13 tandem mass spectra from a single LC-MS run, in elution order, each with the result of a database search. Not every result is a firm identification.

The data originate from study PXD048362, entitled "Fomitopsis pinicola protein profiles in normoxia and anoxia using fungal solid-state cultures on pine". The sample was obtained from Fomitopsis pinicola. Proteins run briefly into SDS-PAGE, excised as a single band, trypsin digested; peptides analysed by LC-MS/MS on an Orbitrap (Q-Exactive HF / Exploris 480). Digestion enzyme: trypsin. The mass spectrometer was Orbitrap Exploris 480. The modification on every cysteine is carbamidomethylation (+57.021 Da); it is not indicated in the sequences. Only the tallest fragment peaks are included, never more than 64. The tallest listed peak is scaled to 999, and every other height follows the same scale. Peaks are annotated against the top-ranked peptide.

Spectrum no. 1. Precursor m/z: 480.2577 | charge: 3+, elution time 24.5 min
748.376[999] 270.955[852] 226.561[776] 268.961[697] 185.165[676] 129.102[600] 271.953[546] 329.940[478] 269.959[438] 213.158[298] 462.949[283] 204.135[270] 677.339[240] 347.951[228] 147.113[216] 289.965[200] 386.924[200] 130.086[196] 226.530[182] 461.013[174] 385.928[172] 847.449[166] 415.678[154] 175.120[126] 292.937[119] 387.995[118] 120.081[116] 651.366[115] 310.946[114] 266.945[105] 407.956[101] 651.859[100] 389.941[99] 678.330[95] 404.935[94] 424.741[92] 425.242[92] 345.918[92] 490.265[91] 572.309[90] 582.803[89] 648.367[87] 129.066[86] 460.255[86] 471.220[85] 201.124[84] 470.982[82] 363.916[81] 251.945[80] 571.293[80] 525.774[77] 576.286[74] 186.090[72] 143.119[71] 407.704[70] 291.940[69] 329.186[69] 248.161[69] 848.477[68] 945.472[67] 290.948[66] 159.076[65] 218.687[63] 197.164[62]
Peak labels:
  129.102 y1-H2O
  204.135 y2
  147.113 y1
  130.086 y1-NH3
  651.366 y13^2
  678.330 y7
  424.741 b8^2
  425.242 b8^2 13C
  490.265 b9^2
  582.803 b11^2
  648.367 b6
  460.255 y5
  525.774 b10^2
  848.477 b8
What it could be:
1) HSRPGLLSMANAGK 0.90
Elemental formula: C60H103N21O18S
Theoretical neutral mass: 1437.7511 Da
Mass error: +0.1 ppm
Share of listed intensity explained: 17%
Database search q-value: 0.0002

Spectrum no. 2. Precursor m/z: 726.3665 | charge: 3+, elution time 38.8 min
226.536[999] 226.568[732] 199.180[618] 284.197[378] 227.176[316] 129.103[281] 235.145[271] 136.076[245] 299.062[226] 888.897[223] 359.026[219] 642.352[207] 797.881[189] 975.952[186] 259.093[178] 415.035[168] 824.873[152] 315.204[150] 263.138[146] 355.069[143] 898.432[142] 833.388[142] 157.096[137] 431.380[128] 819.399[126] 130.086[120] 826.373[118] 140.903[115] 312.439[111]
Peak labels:
  199.180 a2
  284.197 b3
  227.176 b2
  129.103 y1-H2O
  888.897 y18-H2O^2
  797.881 y16^2
  975.952 y20^2
  824.873 y17-NH3^2
  833.388 y17^2
  130.086 y1-NH3
What it could be:
1) LIGVEAGGEGLDGDHHSATLTK 0.60
2) another sequence or form 0.40

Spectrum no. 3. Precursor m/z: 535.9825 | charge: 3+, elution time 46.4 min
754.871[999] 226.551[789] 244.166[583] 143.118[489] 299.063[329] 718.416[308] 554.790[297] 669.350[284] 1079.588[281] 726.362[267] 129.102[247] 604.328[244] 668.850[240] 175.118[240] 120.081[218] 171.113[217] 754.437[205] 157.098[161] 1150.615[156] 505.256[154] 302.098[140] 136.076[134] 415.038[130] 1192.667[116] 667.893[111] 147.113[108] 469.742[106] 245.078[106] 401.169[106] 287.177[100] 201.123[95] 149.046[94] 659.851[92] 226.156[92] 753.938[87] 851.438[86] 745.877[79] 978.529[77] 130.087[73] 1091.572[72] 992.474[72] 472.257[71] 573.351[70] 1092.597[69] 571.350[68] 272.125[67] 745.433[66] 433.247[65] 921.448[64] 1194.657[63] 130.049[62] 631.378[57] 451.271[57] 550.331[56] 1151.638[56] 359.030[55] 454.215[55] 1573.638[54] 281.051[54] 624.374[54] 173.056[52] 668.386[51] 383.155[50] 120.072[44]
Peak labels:
  244.166 y2
  143.118 a2
  718.416 y14^2
  129.102 y1-H2O
  171.113 b2
  667.893 y13^2
  147.113 y1
  226.156 y2-H2O
  753.938 y15^2
  130.087 y1-NH3
  571.350 y5
  624.374 y12^2
What it could be:
1) VATSGRPGPVLVDLPK 0.90
Elemental formula: C72H124N20O21
Theoretical neutral mass: 1604.9250 Da
Mass error: +0.4 ppm
Share of listed intensity explained: 24%
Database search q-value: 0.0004
Another precursor seems to contribute: VGDEVVASYDELRR/3 at m/z 536.61, with b2 157.098, y1 175.118, b3 272.125, b4 401.169, y4 573.351, y6 851.438

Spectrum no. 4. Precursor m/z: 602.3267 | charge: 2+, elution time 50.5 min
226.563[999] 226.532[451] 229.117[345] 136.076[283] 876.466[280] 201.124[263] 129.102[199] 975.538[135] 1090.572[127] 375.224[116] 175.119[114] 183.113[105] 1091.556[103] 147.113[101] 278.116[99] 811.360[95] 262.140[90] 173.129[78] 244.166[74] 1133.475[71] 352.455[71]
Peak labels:
  229.117 b2
  876.466 y8
  201.124 a2
  129.102 y1-H2O
  975.538 y9
  1090.572 y10
  375.224 y3
  147.113 y1
  262.140 y2
What it could be:
1) IDVGTETIIDK 0.99
Elemental formula: C52H90N12O20
Theoretical neutral mass: 1202.6394 Da
Mass error: -0.5 ppm
Share of listed intensity explained: 39%
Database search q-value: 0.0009

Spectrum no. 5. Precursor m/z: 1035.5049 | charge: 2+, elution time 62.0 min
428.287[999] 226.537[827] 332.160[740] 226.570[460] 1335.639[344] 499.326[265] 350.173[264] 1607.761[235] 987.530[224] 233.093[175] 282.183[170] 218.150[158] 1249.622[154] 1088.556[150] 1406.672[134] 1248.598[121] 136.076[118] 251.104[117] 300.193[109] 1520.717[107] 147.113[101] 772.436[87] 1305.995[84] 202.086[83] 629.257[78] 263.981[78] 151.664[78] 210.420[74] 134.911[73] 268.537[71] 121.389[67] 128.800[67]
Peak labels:
  428.287 y4
  332.160 b3-H2O
  1335.639 y12
  499.326 y5
  350.173 b3
  1607.761 y15
  987.530 y9
  233.093 b2-H2O
  282.183 internal LAP
  218.150 y2
  1088.556 y10
  1406.672 y13
  1248.598 y11
  136.076 imm. Y
  251.104 b2
  300.193 internal SVI
  1520.717 y14
  147.113 y1
  772.436 y7
What it could be:
1) YSVISNASCTTNCLAPLAK 0.99
Elemental formula: C87H144N24O30S2
Theoretical neutral mass: 2068.9922 Da
Mass error: +1.5 ppm
Share of listed intensity explained: 68%
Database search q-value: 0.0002

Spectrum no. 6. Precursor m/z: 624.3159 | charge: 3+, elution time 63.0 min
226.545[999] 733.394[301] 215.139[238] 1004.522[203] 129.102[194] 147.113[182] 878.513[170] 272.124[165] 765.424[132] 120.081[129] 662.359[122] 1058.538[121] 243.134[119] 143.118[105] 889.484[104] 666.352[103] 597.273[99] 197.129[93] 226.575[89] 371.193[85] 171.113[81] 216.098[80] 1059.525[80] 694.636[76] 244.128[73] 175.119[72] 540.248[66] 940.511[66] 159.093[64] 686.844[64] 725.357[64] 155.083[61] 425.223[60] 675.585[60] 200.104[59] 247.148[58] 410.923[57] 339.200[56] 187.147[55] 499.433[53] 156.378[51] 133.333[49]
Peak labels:
  129.102 y1-H2O
  147.113 y1
  120.081 imm. F
  1058.538 y9
  666.352 b13^2
  597.273 y5
  540.248 y4
  686.844 y12^2
  725.357 y6
  425.223 y3
  200.104 b2
What it could be:
1) QAGLESQVSFVKGDFMK 0.99
Elemental formula: C83H131N21O26S
Theoretical neutral mass: 1869.9295 Da
Mass error: -1.9 ppm
Share of listed intensity explained: 22%
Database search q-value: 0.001

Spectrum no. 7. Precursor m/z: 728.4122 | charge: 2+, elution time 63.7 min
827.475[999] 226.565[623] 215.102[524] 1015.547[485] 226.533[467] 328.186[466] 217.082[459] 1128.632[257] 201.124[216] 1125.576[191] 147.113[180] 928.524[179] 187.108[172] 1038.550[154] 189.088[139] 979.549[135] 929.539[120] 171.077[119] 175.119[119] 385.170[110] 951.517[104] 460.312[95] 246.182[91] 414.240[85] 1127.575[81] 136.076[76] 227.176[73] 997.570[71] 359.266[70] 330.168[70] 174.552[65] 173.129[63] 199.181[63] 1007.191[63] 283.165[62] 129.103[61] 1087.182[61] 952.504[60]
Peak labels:
  827.475 y8
  215.102 b2
  1015.547 y10
  328.186 b3
  1128.632 y11
  201.124 internal LS
  928.524 y9
  187.108 a2
  189.088 internal ST
  171.077 internal ST-H2O
  175.119 y1
  414.240 y8^2
  227.176 internal IL
  173.129 internal LS-CO
  199.181 internal IL-CO
What it could be:
1) DVILSTPAASNVIR 0.90
Elemental formula: C63H110N18O21
Theoretical neutral mass: 1454.8093 Da
Mass error: +0.4 ppm
Share of listed intensity explained: 53%
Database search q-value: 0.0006

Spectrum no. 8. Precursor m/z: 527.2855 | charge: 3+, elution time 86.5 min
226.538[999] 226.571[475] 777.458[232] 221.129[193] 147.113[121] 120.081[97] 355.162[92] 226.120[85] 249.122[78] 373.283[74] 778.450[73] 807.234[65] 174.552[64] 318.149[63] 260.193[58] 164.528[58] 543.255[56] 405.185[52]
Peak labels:
  777.458 y7
  221.129 a2
  147.113 y1
  120.081 imm. F
  355.162 internal PQE
  249.122 b2
  373.283 y3
  318.149 b3-H2O
  543.255 b5-H2O
  405.185 internal SSMV
What it could be:
1) TFSPQEISSMVLIK 0.90
Elemental formula: C71H118N16O22S
Theoretical neutral mass: 1578.8327 Da
Mass error: +1.2 ppm
Share of listed intensity explained: 36%
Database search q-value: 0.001

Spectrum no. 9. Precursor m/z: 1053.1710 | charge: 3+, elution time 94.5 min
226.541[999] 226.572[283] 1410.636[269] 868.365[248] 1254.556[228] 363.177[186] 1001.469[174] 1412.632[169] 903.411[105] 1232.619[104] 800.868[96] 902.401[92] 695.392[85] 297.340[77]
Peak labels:
  1410.636 y14
  868.365 y8
  1254.556 y12
  363.177 y3
  1001.469 b9
  903.411 b8 13C
  902.401 b8
What it could be:
1) EGCKQEGLVGLTFNTIGVSDAITMGTDGMR 0.60
2) another sequence or form 0.40

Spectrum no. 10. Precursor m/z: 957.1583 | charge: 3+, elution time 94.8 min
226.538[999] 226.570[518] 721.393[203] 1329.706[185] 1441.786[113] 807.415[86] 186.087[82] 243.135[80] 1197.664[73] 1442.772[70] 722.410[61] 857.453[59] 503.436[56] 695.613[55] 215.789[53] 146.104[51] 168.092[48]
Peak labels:
  721.393 y13^2
  1441.786 y13
  807.415 y15^2
  186.087 b2
  1197.664 y11
What it could be:
1) NADTEDVSLLVVGDPFGATTHTDIIIR 0.60
2) another sequence or form 0.40

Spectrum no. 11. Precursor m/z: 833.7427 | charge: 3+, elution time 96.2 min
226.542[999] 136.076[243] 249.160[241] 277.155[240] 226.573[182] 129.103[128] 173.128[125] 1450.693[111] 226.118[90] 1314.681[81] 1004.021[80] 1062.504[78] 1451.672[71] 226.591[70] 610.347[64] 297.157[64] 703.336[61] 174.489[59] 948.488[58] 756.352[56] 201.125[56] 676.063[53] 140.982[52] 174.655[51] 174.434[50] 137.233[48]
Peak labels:
  136.076 imm. Y
  249.160 a2
  277.155 b2
  129.103 y1-H2O
  1450.693 y12
  1062.504 b18^2
What it could be:
1) YLVSQGCIKPLCDLLTMMDNK 0.60
2) another sequence or form 0.40

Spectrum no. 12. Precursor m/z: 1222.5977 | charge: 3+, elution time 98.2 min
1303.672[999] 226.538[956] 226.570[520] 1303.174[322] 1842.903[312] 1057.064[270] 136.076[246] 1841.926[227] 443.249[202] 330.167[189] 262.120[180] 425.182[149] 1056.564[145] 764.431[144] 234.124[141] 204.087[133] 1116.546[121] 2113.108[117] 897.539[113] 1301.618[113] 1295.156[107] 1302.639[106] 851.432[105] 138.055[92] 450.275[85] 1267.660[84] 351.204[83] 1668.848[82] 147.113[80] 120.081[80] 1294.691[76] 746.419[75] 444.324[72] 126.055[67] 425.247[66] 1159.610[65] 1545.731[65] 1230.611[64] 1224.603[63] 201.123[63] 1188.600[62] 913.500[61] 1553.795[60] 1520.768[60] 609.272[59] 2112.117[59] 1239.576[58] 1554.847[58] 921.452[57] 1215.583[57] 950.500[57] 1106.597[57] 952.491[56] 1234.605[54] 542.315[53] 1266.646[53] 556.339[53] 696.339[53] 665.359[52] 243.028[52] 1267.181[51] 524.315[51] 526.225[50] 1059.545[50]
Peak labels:
  1303.672 y12
  1057.064 y19^2 13C
  136.076 imm. Y
  262.120 b2
  425.182 b3
  1056.564 y19^2
  234.124 a2
  2113.108 y19 13C
  897.539 y9
  147.113 y1
  120.081 imm. F
  444.324 y4
  1545.731 b28-NH3^2
  609.272 b5-H2O
  2112.117 y19
  542.315 y5-NH3
  1266.646 y23^2
  526.225 b4
What it could be:
1) NFYTTGESYAGTYVPYIANHIYENPGALDLALK 0.90
Elemental formula: C170H245N39O52
Theoretical neutral mass: 3664.7726 Da
Mass error: -0.4 ppm
Share of listed intensity explained: 34%
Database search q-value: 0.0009

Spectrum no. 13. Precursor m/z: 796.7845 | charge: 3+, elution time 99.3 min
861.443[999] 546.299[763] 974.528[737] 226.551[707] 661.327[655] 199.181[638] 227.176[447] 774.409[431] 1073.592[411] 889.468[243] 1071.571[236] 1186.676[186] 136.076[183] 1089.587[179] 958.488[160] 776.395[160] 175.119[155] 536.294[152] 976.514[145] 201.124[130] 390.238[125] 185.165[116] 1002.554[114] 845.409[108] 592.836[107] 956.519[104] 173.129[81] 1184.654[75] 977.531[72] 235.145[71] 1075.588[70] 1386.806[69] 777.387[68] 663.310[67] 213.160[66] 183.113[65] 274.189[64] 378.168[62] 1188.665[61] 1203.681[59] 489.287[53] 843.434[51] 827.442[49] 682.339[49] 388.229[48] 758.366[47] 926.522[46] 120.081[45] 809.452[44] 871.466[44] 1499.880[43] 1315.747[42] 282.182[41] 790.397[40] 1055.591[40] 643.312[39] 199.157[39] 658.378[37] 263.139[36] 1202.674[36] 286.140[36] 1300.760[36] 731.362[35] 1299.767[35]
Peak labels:
  861.443 y8
  546.299 y5
  974.528 y9
  661.327 y6
  199.181 a2
  227.176 b2
  774.409 y7
  1073.592 y10
  889.468 b8
  1071.571 b10-H2O
  1186.676 y11
  136.076 imm. Y
  1089.587 b10
  776.395 b7
  175.119 y1
  201.124 internal LS
  390.238 b3
  185.165 internal LV-CO
  1002.554 b9
  956.519 y9-H2O
  173.129 internal LS-CO
  1184.654 b11-H2O
  235.145 internal YV-CO
  1386.806 y13
  213.160 internal LV
  183.113 internal LS-H2O
  274.189 y2
  378.168 internal YVD
  489.287 y4
  843.434 y8-H2O
  388.229 y3
  758.366 b7-H2O
  871.466 b8-H2O
  1499.880 y14
  1315.747 b12
  1055.591 y10-H2O
  643.312 y6-H2O
  263.139 internal YV
  1202.674 b11
  286.140 internal DGI
  1300.760 y12 13C
  1299.767 y12
What it could be:
1) LIYVDDGILSLLVLSIDGTNVR 0.99
Elemental formula: C108H182N26O34
Theoretical neutral mass: 2387.3312 Da
Mass error: +0.2 ppm
Share of listed intensity explained: 79%
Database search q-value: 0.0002